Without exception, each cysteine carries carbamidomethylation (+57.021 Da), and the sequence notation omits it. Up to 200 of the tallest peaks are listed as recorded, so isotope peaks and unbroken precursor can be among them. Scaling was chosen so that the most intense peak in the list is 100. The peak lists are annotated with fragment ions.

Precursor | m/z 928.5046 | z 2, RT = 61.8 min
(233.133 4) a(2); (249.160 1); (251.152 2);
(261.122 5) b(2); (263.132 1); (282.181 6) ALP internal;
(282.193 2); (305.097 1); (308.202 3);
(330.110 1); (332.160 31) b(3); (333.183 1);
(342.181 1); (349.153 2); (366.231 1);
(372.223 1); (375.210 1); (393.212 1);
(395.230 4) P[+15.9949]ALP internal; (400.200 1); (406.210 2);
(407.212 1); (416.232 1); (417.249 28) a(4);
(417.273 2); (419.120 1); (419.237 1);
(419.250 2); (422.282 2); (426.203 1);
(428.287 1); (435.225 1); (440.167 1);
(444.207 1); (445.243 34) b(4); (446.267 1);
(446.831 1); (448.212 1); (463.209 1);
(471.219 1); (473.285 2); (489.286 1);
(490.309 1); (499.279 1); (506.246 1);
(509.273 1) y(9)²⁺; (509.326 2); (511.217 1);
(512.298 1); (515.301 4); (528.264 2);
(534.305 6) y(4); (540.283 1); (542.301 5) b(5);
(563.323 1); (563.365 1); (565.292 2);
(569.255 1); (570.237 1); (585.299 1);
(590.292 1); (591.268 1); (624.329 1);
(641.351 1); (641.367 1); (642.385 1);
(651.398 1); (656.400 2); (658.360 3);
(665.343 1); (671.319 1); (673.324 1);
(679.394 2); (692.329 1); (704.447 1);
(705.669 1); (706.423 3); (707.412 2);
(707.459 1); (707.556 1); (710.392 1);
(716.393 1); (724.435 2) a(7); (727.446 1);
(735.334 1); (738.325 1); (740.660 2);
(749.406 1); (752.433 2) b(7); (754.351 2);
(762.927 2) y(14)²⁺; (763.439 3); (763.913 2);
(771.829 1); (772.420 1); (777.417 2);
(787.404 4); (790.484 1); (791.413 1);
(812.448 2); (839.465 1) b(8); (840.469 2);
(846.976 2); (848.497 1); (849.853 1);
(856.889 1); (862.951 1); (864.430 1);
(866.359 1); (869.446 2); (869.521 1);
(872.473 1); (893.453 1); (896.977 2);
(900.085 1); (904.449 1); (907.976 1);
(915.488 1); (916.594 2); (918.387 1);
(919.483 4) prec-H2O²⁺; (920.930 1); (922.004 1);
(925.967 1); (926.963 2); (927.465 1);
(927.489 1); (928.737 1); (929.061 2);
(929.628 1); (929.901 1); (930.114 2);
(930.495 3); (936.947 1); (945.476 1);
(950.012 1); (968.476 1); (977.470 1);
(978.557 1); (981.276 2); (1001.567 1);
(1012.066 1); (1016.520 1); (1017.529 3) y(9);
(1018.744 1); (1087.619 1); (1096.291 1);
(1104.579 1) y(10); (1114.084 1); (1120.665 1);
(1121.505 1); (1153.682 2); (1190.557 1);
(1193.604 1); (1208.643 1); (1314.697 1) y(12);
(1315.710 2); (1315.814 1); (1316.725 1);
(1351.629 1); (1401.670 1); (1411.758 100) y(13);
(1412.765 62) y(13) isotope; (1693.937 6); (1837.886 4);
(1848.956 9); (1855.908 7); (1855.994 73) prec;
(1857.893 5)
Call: FP[+15.9949]ALPPLSPALSDVPYR
Est. probability: 35%

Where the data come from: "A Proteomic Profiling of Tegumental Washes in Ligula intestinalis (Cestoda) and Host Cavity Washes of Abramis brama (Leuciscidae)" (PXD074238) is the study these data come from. The study characterises the host–parasite interface between Ligula intestinalis plerocercoids and their fish host, the common bream. Proteomes of tegumental washes from the parasite surface and of body cavity washes from infected and uninfected bream were compared, with each sample run in duplicate. Sample details: extract: PBS wash with protease inhibitors. The peptides result from digestion with trypsin. For these measurements the instrument was timsTOF Pro.